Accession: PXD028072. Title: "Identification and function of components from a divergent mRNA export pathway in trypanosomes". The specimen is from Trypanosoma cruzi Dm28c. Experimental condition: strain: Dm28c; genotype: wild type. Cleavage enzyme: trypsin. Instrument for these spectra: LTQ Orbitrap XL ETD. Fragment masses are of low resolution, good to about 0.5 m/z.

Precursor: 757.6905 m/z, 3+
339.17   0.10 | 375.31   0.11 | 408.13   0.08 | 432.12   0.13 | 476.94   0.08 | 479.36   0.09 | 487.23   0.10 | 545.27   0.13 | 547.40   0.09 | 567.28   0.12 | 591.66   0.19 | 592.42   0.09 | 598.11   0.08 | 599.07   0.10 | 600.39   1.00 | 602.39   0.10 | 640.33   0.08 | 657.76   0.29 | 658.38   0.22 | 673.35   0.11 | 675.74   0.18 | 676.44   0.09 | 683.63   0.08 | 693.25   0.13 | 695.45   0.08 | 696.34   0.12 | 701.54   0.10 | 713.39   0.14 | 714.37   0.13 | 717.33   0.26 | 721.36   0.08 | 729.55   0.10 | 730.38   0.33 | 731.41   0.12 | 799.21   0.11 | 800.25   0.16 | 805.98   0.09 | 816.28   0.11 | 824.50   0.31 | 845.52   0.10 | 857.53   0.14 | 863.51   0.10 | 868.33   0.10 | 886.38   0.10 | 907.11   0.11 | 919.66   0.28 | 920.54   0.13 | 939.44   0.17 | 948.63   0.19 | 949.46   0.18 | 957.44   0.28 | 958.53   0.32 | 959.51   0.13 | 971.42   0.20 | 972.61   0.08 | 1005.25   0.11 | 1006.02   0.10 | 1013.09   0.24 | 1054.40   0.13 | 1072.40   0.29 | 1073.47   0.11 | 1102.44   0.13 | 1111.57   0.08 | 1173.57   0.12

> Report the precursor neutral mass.
Subtract 1.00728 from the m/z and multiply the result by 3: 2270.050 Da.

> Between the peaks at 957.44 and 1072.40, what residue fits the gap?
The separation is 114.96, consistent with aspartate (D) at residue mass 115.03.

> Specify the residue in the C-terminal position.
Residue: arginine (R).

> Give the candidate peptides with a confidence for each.
FVETFDFADPEQQDQVISR (confidence 0.99)

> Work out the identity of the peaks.
y10(2+) 600.39
y14(2+) 824.50
y11(2+) 657.76
b9 1072.40
b8 957.44
y6 717.33
y17(2+) 1013.09
y16(2+) 948.63
b8-18 or y16-18(2+) 939.44
y12(2+) 693.25
y9 1102.44
b9 M+1 1073.47
y3 375.31
y5 602.39
b7-18 868.33
y7 845.52
b7 886.38
b6-18 721.36
b4 476.94